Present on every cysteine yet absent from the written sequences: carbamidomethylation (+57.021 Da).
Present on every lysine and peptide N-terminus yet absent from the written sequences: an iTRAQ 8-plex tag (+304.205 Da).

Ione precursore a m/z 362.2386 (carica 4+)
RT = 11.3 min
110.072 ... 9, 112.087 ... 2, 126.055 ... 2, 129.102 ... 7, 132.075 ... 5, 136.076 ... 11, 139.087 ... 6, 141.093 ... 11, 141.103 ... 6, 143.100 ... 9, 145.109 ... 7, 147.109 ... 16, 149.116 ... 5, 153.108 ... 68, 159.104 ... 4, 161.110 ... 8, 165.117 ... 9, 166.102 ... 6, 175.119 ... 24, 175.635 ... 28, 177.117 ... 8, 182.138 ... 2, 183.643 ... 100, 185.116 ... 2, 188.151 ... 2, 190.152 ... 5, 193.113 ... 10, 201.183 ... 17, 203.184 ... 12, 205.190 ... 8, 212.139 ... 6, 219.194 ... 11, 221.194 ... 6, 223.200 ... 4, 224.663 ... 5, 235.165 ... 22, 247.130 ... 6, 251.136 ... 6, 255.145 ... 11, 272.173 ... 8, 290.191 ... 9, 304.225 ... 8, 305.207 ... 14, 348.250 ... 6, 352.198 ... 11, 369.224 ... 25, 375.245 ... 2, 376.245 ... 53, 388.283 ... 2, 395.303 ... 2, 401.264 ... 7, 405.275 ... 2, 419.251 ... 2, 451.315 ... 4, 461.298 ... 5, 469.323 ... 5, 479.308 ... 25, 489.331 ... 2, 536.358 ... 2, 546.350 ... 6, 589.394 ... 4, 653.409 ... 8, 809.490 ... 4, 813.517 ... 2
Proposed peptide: AIGVKPPR (99%)
Elemental formula: C52[13C]14H116N18[15N]2O15
Mass error: -6.0 ppm
Share of listed intensity explained: 26%
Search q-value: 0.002
Measured neutral mass: 1444.925 Da
Ion assignments: 376.245 b1 | 369.224 y3 | 479.308 y6 2+ | 175.119 y1 | 352.198 y3-NH3 | 255.145 y2-NH3 | 272.173 y2 | 401.264 y4 2+ | 546.350 b3 | 348.250 a1 | 589.394 GVK internal | 489.331 b2 | 112.087 immonium R-NH3 | 185.116 y3 2+

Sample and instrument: The proteins were cleaved with trypsin. The data come from Q Exactive.